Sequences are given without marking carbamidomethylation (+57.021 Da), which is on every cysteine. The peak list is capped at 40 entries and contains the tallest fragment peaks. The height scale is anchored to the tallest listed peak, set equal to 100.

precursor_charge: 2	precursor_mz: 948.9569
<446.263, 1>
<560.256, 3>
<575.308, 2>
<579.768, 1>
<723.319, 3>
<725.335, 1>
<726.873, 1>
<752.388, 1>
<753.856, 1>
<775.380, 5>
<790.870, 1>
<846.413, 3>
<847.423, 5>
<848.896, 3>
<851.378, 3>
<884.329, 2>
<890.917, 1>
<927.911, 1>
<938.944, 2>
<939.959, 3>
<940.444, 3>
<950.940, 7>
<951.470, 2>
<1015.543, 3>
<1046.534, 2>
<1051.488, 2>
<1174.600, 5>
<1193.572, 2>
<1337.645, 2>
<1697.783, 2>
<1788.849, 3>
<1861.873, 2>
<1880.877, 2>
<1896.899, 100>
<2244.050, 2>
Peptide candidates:
  VTTEEYQK(+72.02)AAEEVEAK	90%
Formula: C81H129N19O33; Monoisotopic mass: 1895.9000 Da; Cleavages seen: 9 of 15; Taxon: Mus musculus; Neutral mass: 1895.899 Da
Explained peaks: y4 (446.263) | b5 (560.256) | y5 (575.308) | b6 (723.319) | y12-NH3++ (725.335) | y7 (775.380) | y8 (846.413) | y14++ (848.896) | b7 (851.378) | y15-NH3++ (890.917) | precursor-H2O++ (939.959) | precursor-NH3++ (940.444) | y9 (1046.534) | b8 (1051.488) | y10 (1174.600) | b10 (1193.572) | y11 (1337.645) | precursor (1896.899)

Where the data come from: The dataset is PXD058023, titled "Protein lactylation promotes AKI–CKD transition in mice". The sample comes from Mus musculus. The sample: material: kidney. Peptides were produced with trypsin as the protease. Instrument | timsTOF Pro. Fragment m/z values are singly charged equivalents where a charge could be assigned, and as recorded otherwise.